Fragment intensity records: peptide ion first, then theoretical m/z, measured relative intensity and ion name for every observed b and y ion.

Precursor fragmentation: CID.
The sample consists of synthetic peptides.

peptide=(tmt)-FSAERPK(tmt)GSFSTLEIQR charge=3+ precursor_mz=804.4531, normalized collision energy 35
• 377.239 — 4 = b1,
• 410.729 — 3 = b5++,
• 416.262 — 12 = y3,
• 464.271 — 3 = b2,
• 535.308 — 2 = b3,
• 545.304 — 2 = y4,
• 569.299 — 1 = y10++,
• 637.885 — 2 = b7++,
• 658.388 — 3 = y5,
• 664.350 — 7 = b4,
• 666.395 — 15 = b8++,
• 709.911 — 4 = b9++,
• 747.927 — 4 = y11++,
• 759.436 — 5 = y6,
• 783.446 — 100 = b10++,
• 796.454 — 22 = y12++,
• 820.451 — 3 = b5,
• 826.962 — 2 = b11++,
• 846.468 — 4 = y7,
• 874.504 — 10 = y13++,
• 877.486 — 3 = b12++,
• 934.028 — 7 = b13++,
• 939.026 — 1 = y14++,
• 974.544 — 3 = y15++,
• 993.536 — 1 = y8,
• 998.549 — 19 = b14++,
• 1018.060 — 17 = y16++,
• 1055.091 — 7 = b15++,
• 1080.568 — 2 = y9,
• 1119.120 — 18 = b16++,
• 1137.590 — 2 = y10,
• 1591.901 — 2 = y12

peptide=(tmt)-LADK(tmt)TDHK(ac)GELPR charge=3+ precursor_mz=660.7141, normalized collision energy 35
• 272.172 — 3 = y2,
• 343.254 — 5 = b1,
• 385.256 — 13 = y3,
• 414.291 — 4 = b2,
• 439.746 — 2 = y7++,
• 443.792 — 3 = b4++,
• 494.316 — 4 = b5++,
• 514.298 — 1 = y4,
• 529.318 — 34 = b3,
• 547.783 — 1 = y9++,
• 551.829 — 100 = b6++,
• 571.320 — 9 = y5,
• 620.359 — 6 = b7++,
• 705.411 — 6 = b8++,
• 726.412 — 56 = y10++,
• 733.922 — 3 = b9++,
• 741.425 — 8 = y6,
• 783.925 — 7 = y11++,
• 798.443 — 40 = b10++,
• 819.444 — 15 = y12++,
• 854.985 — 8 = b11++,
• 878.484 — 70 = y7,
• 903.512 — 18 = b12++,
• 993.511 — 2 = y8,
• 1094.559 — 1 = y9,
• 1102.651 — 4 = b6

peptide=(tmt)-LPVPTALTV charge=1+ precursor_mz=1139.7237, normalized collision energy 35
• 343.254 — 16 = b1,
• 440.307 — 12 = b2,
• 539.375 — 99 = b3,
• 601.356 — 63 = y6,
• 636.428 — 3 = b4,
• 700.424 — 2 = y7,
• 737.476 — 26 = b5,
• 797.477 — 90 = y8,
• 808.513 — 62 = b6,
• 921.597 — 100 = b7,
• 1022.645 — 59 = b8

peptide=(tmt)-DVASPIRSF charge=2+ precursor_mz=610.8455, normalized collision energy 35
• 253.118 — 2 = y2,
• 345.197 — 86 = b1,
• 353.698 — 1 = y6++,
• 409.219 — 9 = y3,
• 444.266 — 42 = b2,
• 484.790 — 15 = b7++,
• 515.303 — 49 = b3,
• 522.303 — 4 = y4,
• 528.306 — 7 = b8++,
• 619.356 — 27 = y5,
• 699.387 — 7 = b5,
• 706.388 — 36 = y6,
• 777.425 — 69 = y7,
• 812.472 — 69 = b6,
• 876.494 — 100 = y8

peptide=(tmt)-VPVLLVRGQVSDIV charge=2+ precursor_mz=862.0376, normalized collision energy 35
• 329.239 — 20 = b1,
• 503.852 — 3 = b7++,
• 525.360 — 4 = b3,
• 532.298 — 2 = y5,
• 596.392 — 2 = b9++,
• 638.444 — 6 = b4,
• 645.927 — 3 = b10++,
• 649.396 — 5 = y12++,
• 660.356 — 2 = y6,
• 689.443 — 4 = b11++,
• 697.922 — 6 = y13++,
• 717.378 — 4 = y7,
• 746.956 — 100 = b12++,
• 751.528 — 3 = b5,
• 803.498 — 51 = b13++,
• 850.596 — 3 = b6,
• 873.479 — 1 = y8,
• 972.547 — 3 = y9,
• 1006.697 — 2 = b7,
• 1085.631 — 3 = y10,
• 1198.715 — 4 = y11,
• 1290.846 — 1 = b10,
• 1297.784 — 2 = y12,
• 1377.878 — 2 = b11,
• 1394.837 — 65 = y13

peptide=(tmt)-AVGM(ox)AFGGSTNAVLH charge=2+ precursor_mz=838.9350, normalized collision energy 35
• 269.161 — 23 = y2,
• 301.207 — 4 = b1,
• 368.229 — 6 = y3,
• 371.198 — 1 = y7++,
• 400.276 — 9 = b2,
• 428.220 — 1 = y9++,
• 439.266 — 1 = y4,
• 457.297 — 2 = b3,
• 501.754 — 2 = y10++,
• 537.272 — 16 = y11++,
• 553.309 — 10 = y5,
• 604.333 — 9 = b4,
• 610.790 — 10 = y12++,
• 639.301 — 2 = y13++,
• 654.357 — 17 = y6,
• 675.370 — 14 = b5,
• 688.835 — 5 = y14++,
• 741.389 — 7 = y7,
• 798.410 — 26 = y8,
• 822.438 — 22 = b6,
• 855.432 — 25 = y9,
• 879.460 — 12 = b7,
• 936.481 — 11 = b8,
• 1002.500 — 2 = y10,
• 1023.513 — 7 = b9,
• 1073.537 — 4 = y11,
• 1124.561 — 7 = b10,
• 1238.604 — 7 = b11,
• 1277.594 — 5 = y13,
• 1309.641 — 16 = b12,
• 1376.663 — 5 = y14,
• 1408.709 — 65 = b13,
• 1521.793 — 100 = b14

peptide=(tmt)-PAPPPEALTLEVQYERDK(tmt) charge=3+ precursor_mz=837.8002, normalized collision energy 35
• 324.206 — 2 = y3++,
• 327.223 — 2 = b1,
• 376.276 — 19 = y1,
• 388.727 — 2 = y4++,
• 398.260 — 21 = b2,
• 470.258 — 3 = y5++,
• 491.303 — 4 = y2,
• 495.313 — 2 = b3,
• 534.288 — 2 = y6++,
• 583.822 — 6 = y7++,
• 647.404 — 24 = y3,
• 689.418 — 3 = b5,
• 704.885 — 4 = y9++,
• 755.409 — 9 = y10++,
• 776.446 — 7 = y4,
• 818.461 — 8 = b6,
• 847.470 — 3 = y12++,
• 889.498 — 4 = b7,
• 911.991 — 2 = y13++,
• 939.510 — 4 = y5,
• 960.517 — 11 = y14++,
• 1002.582 — 3 = b8,
• 1009.044 — 27 = y15++,
• 1011.049 — 5 = b16++,
• 1057.570 — 100 = y16++,
• 1067.568 — 6 = y6,
• 1068.562 — 30 = b17++,
• 1093.089 — 11 = y17++,
• 1103.630 — 3 = b9,
• 1166.637 — 3 = y7,
• 1216.714 — 2 = b10,
• 1295.679 — 3 = y8,
• 1345.756 — 3 = b11,
• 1408.763 — 1 = y9,
• 1444.825 — 3 = b12,
• 1509.811 — 2 = y10,
• 1622.895 — 2 = y11,
• 1920.028 — 1 = y14

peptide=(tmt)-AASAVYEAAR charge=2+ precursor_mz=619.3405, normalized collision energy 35
• 175.119 — 5 = y1,
• 246.156 — 6 = y2,
• 301.207 — 35 = b1,
• 317.193 — 51 = y3,
• 354.687 — 4 = y6++,
• 372.244 — 27 = b2,
• 433.722 — 5 = y8++,
• 446.236 — 5 = y4,
• 459.276 — 23 = b3,
• 530.314 — 58 = b4,
• 609.299 — 16 = y5,
• 629.382 — 100 = b5,
• 708.367 — 20 = y6,
• 779.405 — 22 = y7,
• 792.445 — 52 = b6,
• 866.437 — 52 = y8,
• 921.488 — 85 = b7,
• 937.474 — 59 = y9,
• 992.525 — 48 = b8,
• 1063.562 — 41 = b9

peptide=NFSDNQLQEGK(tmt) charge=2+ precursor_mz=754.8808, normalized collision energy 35
• 262.119 — 12 = b2,
• 349.151 — 5 = b3,
• 376.276 — 21 = y1,
• 433.297 — 99 = y2,
• 464.178 — 7 = b4,
• 466.274 — 2 = y6++,
• 523.296 — 18 = y7++,
• 562.340 — 96 = y3,
• 578.221 — 6 = b5,
• 580.809 — 4 = y8++,
• 624.325 — 76 = y9++,
• 690.398 — 100 = y4,
• 697.859 — 21 = y10++,
• 706.279 — 23 = b6,
• 803.482 — 72 = y5,
• 819.363 — 22 = b7,
• 931.541 — 24 = y6,
• 947.422 — 18 = b8,
• 1045.584 — 19 = y7,
• 1076.464 — 21 = b9,
• 1133.486 — 8 = b10,
• 1160.611 — 15 = y8,
• 1247.643 — 15 = y9

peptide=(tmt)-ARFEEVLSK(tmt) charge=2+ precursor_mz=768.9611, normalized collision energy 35
• 301.207 — 9 = b1,
• 376.276 — 33 = y1,
• 431.735 — 2 = b5++,
• 457.308 — 21 = b2,
• 463.308 — 61 = y2,
• 481.269 — 3 = b6++,
• 537.811 — 5 = b7++,
• 540.811 — 1 = y7++,
• 576.392 — 49 = y3,
• 581.327 — 5 = b8++,
• 604.377 — 12 = b3,
• 618.861 — 16 = y8++,
• 675.460 — 100 = y4,
• 733.419 — 92 = b4,
• 804.503 — 85 = y5,
• 862.462 — 87 = b5,
• 933.545 — 19 = y6,
• 961.530 — 27 = b6,
• 1074.615 — 43 = b7,
• 1080.614 — 62 = y7,
• 1161.646 — 27 = b8,
• 1236.715 — 3 = y8